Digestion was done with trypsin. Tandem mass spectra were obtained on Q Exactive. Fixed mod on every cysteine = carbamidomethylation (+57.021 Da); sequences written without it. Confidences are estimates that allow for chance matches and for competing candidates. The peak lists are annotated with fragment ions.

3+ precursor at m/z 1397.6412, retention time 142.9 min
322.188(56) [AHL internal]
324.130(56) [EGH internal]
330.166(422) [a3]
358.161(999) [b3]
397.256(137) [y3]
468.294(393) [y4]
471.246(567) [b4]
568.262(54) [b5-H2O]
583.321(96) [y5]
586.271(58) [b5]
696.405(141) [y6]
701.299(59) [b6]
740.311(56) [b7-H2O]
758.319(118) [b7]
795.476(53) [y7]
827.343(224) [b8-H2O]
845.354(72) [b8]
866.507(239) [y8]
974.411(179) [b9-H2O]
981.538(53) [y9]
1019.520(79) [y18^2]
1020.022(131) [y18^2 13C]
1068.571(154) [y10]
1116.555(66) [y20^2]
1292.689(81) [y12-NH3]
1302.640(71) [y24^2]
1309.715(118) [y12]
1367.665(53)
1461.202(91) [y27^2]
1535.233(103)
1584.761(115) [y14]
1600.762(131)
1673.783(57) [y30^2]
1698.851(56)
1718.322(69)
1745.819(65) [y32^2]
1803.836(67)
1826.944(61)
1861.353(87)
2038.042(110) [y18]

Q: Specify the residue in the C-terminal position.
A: Lysine, i.e. K.

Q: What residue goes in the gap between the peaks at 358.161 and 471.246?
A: The spacing comes out at 113.085. That corresponds to leucine or isoleucine (L/I), residue mass 113.084.

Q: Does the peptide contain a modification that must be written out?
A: Modified: yes (acetylation on the N-terminus).

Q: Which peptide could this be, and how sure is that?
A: (ac)-SDLLDDGSFMFTSESVGEGHPDKICDQISDAVLDAHLK (99%)